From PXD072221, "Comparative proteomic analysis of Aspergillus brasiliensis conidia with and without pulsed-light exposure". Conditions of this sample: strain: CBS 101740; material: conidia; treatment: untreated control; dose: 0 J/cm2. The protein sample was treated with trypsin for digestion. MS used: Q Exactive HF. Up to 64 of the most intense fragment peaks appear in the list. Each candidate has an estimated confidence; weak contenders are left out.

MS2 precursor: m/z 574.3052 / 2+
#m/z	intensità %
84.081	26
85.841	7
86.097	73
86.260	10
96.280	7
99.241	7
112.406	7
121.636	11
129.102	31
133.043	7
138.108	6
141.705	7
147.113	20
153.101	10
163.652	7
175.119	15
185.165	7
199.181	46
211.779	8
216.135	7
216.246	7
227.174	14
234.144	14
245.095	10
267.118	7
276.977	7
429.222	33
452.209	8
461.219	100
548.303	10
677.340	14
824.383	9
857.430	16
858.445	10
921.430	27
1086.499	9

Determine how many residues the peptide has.
The peptide has 11 residues.

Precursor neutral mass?
Take the m/z, subtract 1.00728, multiply what remains by 2, and you get 1146.596 Da.

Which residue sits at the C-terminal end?
Residue: lysine (K).

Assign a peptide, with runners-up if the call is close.
ILPM[+15.9949]EGVSASK (99%)

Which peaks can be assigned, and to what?
84.081 -> immonium K-NH3, 86.097 -> immonium L/I, 129.102 -> y1-H2O, 147.113 -> y1, 199.181 -> a2, 216.135 -> y2-H2O, 227.174 -> b2, 234.144 -> y2, 245.095 -> PM[+15.9949] internal, 429.222 -> y9-CH4SO^2+, 452.209 -> y9-H2O^2+, 461.219 -> y9^2+, 548.303 -> y6, 677.340 -> y7, 824.383 -> y8, 857.430 -> y9-CH4SO, 921.430 -> y9

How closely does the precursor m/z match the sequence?
The m/z should be 574.3050 in theory, so the error is +0.3 ppm.

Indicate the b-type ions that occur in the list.
b2.

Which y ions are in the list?
y1, y2, y6, y7, y8 and y9.

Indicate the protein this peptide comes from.
leucine--tRNA ligase (ASPBRDRAFT_120956, A0A1L9UNT7), residues 421 to 431.